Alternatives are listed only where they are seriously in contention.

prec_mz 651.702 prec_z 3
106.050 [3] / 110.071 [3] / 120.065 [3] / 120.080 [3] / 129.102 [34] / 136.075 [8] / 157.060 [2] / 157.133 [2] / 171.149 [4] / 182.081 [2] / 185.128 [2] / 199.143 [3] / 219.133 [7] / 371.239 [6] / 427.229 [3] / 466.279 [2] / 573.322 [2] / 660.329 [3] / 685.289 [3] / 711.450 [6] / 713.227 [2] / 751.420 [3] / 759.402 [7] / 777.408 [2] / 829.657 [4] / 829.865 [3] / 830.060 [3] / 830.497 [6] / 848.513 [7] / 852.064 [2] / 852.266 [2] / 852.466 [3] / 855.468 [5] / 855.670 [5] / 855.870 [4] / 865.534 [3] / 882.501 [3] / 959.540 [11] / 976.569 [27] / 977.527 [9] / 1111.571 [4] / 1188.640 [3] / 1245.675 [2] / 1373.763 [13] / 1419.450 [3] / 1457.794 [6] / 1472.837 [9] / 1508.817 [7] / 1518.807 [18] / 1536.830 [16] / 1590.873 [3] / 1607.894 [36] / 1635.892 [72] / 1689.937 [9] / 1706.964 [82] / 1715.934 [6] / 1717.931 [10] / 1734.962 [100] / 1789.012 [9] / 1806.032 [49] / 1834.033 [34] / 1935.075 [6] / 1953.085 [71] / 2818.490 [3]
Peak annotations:
| m/z | ion |
|---|---|
| 120.07 | y1 |
| 219.13 | y2 |
| 977.53 | y9 |
| 185.13 | b2 |
| 711.45 | b6 |
| 848.51 | b7 |
| 976.57 | b8 |
| 1188.64 | b10 |
| 1245.68 | b11 |
| 1373.76 | b12 |
| 1536.83 | b13 |
| 1635.89 | b14 |
| 1734.96 | b15 |
| 1834.03 | b16 |
| 830.50 | b7-H2O |
| 959.54 | b8-NH3 |
| 1518.81 | b13-H2O |
| 1717.93 | b15-NH3 |
| 157.13 | a2 |
| 1607.89 | a14 |
| 1706.96 | a15 |
| 1806.03 | a16 |
| 1953.09 | p |
| 171.15 | internal VV-CO |
| 199.14 | internal VV |
| 110.07 | H immonium |
| 136.08 | Y immonium |
Top candidate: ALERLKHQPDGKYVVVT
ID confidence: confident, 99%
Chemical formula: C88H145N25O25
Calculated mass: 1952.0843 Da
Matched intensity: 77%
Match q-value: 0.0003
Neutral mass: 1952.084 Da
Residues the ladder does not order: A1-L2, E3-K6, P9-D10

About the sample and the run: The sample is from Bos taurus. A protease was not used on the sample before the peptides were measured.